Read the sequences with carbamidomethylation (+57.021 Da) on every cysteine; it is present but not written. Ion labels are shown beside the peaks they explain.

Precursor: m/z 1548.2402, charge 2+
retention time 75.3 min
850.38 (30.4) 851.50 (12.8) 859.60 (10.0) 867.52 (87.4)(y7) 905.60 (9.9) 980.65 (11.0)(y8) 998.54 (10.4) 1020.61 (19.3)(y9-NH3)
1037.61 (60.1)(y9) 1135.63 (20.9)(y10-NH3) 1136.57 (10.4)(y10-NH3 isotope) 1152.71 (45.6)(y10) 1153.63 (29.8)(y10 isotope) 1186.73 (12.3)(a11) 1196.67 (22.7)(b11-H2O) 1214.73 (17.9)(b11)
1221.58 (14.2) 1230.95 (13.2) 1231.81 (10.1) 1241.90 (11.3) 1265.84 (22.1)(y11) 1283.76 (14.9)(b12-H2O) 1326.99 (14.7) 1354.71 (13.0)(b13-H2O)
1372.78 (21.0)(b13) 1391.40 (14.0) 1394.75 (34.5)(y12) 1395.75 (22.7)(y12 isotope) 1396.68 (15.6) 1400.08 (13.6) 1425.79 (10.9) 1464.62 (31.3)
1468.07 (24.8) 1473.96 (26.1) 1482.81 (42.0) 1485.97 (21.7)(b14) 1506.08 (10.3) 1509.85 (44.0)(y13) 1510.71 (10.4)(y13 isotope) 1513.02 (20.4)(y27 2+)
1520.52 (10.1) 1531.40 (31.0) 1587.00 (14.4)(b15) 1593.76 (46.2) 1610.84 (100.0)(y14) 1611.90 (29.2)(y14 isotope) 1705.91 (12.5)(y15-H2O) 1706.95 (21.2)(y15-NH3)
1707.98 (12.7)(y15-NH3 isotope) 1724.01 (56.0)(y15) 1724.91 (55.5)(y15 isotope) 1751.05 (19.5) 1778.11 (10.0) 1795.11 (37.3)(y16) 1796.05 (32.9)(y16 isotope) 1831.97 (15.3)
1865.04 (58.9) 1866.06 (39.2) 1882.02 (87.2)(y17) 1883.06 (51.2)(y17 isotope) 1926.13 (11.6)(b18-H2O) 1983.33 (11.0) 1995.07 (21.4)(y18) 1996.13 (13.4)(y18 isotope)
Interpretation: ATDLQSIQDEISALTDEIDGISNRTEFN (confidence 99%)
Calculated mass: 3094.4578 Da
Share of listed intensity explained: 66%
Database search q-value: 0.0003
From protein: Flagellin (hag, P02968)
Observed mass: 3094.466 Da

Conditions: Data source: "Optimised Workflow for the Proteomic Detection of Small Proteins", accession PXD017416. Organism of origin: Bacillus subtilis subsp. subtilis str. 168. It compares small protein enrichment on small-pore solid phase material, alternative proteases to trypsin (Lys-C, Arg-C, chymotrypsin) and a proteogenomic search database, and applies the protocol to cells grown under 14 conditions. Conditions of this sample: strain: 168 trp+; material: cells (intracellular proteins); extract: Arg-C digest; method: LTQ Orbitrap Elite, CID. The sample was digested using trypsin. The method of fragmentation was CID. Fragment tolerance: 0.5 m/z.